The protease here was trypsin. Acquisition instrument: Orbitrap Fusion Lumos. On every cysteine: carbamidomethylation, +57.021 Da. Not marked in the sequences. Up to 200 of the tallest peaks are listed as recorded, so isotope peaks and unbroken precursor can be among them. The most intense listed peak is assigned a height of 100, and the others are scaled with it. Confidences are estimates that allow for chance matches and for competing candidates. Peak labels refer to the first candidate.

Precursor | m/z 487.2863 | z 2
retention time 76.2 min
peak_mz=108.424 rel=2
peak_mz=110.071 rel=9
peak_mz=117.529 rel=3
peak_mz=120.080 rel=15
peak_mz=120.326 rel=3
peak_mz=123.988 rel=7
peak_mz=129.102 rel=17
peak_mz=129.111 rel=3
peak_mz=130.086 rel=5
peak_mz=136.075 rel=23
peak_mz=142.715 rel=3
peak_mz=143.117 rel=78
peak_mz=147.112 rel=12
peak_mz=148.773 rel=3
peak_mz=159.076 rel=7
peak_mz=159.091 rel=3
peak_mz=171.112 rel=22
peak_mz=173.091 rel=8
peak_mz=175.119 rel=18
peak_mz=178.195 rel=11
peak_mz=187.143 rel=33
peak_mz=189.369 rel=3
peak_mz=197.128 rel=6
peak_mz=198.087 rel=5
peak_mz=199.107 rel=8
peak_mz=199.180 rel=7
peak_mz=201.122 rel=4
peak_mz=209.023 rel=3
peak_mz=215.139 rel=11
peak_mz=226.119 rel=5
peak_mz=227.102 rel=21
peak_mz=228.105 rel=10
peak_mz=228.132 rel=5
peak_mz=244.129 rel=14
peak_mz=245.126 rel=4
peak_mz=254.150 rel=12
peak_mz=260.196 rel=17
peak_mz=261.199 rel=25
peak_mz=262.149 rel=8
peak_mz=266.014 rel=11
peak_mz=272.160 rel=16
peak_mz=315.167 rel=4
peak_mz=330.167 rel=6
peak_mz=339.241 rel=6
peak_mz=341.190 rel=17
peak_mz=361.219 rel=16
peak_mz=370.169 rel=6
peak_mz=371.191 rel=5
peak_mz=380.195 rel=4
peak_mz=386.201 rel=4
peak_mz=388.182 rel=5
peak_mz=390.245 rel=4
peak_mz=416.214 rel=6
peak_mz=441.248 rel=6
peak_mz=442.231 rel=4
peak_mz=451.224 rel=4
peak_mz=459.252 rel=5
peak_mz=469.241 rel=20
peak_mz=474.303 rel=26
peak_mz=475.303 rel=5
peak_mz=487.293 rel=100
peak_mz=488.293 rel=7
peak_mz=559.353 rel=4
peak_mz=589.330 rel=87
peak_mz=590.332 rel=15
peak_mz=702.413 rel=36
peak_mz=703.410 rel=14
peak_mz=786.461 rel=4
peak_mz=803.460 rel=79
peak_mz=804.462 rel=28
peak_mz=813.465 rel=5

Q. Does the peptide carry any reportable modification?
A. No modification to report.

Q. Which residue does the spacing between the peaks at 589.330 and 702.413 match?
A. Spacing 113.083 -> leucine or isoleucine (L/I), residue mass 113.084.

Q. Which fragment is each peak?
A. 143.12 a2+, 171.11 b2+, 175.12 y1+, 187.14 int(IT-CO), 197.13 int(IT-H2O), 215.14 int(IT), 245.13 y2-NH3+, 254.15 b3-H2O+, 262.15 y2+, 272.16 b3+, 330.17 int(TLD), 361.22 y3+, 474.30 y4+, 475.30 y4+ M+1, 589.33 y5+, 590.33 y5+ M+1, 702.41 y6+, 703.41 y6+ M+1, 803.46 y7+, 804.46 y7+ M+1

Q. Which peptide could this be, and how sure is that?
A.
1. GITLDLVSR | secure, 99%

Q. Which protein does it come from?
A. Prolow-density lipoprotein receptor-related protein 1 (LRP1, Q07954), residues 371 to 379.